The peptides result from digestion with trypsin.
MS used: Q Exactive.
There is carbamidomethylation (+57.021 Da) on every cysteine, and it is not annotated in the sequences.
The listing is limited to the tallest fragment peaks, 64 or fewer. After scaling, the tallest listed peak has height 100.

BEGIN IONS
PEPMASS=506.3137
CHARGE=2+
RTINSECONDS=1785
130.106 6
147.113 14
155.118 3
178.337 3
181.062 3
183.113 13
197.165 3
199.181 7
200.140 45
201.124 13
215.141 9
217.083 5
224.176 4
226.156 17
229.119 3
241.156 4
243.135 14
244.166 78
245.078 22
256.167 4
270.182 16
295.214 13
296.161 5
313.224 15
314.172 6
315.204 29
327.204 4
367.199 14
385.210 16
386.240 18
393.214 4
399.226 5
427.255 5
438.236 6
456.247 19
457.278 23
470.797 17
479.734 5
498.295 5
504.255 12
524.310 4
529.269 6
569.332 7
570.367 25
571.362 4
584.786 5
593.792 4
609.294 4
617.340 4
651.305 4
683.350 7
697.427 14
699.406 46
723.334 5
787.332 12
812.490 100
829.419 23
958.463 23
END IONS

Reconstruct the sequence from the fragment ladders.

The 2+ precursor ion, m/z 506.3137, has neutral mass 1010.613 Da.

y series from the C-terminal end, starting value H2O + H+ (19.018):
y1 147.113: +128.095 = K
y2 244.166: +97.053 = P
y3 315.204: +71.038 = A
y4 386.240: +71.036 = A
y5 457.278: +71.038 = A
y6 570.367: +113.089 = L/I
y7 699.406: +129.039 = E
y8 812.490: +113.084 = L/I
From the end of the y ladder to the whole peptide (MH+): 199.13 = a gap that could be A + K

With a proton (1.007) as the starting point, the b ladder from the N-terminus reads:
b2 200.140: +199.133 = a gap that could be A + K
b3 313.224: +113.084 = L/I
b? 697.427: +384.203 = residues left unassigned
Last b -> MH+ - H2O (whole peptide): 296.18 = residues left unassigned

Putting the steps together: [199.133 Da]LELAAAPK. This is not a full sequence. L stands for leucine or isoleucine, which have the same mass.

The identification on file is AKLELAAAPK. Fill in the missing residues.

The gap of 199.133 is AK, calculated 199.132.
Total: 1010.612 Da calculated, 1010.613 Da from the precursor.

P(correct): 99%
Fragment ions: y1 = 147.11, b2-NH3 = 183.11, b2 = 200.14, internal LE-CO = 215.14, y2-H2O = 226.16, internal LE = 243.14, y2 = 244.17, internal LAA = 256.17, b3-H2O = 295.21, internal ELA-H2O = 296.16, b3 = 313.22, internal ELA = 314.17, y3 = 315.20, internal LAAA = 327.20, internal ELAA = 385.21, y4 = 386.24, internal LELA = 427.26, y5 = 457.28, y9^2 = 470.80, y6 = 570.37, b7 = 697.43, y7 = 699.41, y8 = 812.49